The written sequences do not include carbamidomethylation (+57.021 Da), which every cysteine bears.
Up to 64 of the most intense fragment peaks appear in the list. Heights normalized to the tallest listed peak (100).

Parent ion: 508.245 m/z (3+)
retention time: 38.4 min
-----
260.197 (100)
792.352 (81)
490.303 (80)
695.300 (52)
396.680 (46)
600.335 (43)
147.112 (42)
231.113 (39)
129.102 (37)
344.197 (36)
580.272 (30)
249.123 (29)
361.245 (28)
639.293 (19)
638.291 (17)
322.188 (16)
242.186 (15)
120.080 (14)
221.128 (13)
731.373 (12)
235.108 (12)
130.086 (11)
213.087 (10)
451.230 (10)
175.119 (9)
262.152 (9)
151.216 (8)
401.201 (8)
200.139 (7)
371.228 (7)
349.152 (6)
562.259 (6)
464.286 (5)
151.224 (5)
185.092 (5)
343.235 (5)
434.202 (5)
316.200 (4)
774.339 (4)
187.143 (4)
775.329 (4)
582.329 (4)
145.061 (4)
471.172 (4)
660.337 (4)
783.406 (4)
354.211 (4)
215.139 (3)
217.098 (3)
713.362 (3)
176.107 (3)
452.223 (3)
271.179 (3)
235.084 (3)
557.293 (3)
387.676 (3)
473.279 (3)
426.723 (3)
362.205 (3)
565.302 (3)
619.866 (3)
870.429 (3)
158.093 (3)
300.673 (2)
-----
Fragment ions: y1 175.119, y2 322.188, y3 451.230, y4 580.272, y5 695.300, y6 792.352, y6²⁺ 396.680, b2 200.139, b3 271.179, b6 600.335, b6²⁺ 300.673, b7 731.373, y1-NH3 158.093, y3-NH3 434.202, y4-H2O 562.259, y6-H2O 774.339, y6-NH3 775.329, y6-H2O²⁺ 387.676, b4-H2O 354.211, b6-H2O 582.329, b7-H2O 713.362, int. ATLD 401.201, int. PDEE 471.172, imm. F 120.080
Candidate peptides:
#1 AKATLDMPDEEFR (0.99)
Elemental formula: C65H103N17O23S; Calculated monoisotopic mass: 1521.7133 Da; Share of listed intensity explained: 38%; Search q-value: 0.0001; From protein: UPF0488 protein C8orf33 (C8orf33, Q9H7E9); Protein positions: 213-225; Protein's organism: Homo sapiens; Observed mass: 1521.713 Da

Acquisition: The material is from Homo sapiens. Sample conditions: strain: HAP1; material: cells; genotype: ADO knockout, transfected with JUNB-FLAG plasmid; health: chronic myelogenous leukemia derived cell line; treatment: non-targeting control siRNA; dose: 25 nM siRNA; medium: IMDM; extract: JUNB-FLAG immunoprecipitation (Flag-Trap), Arg-C digest. Data were collected with HCD fragmentation on Orbitrap Eclipse.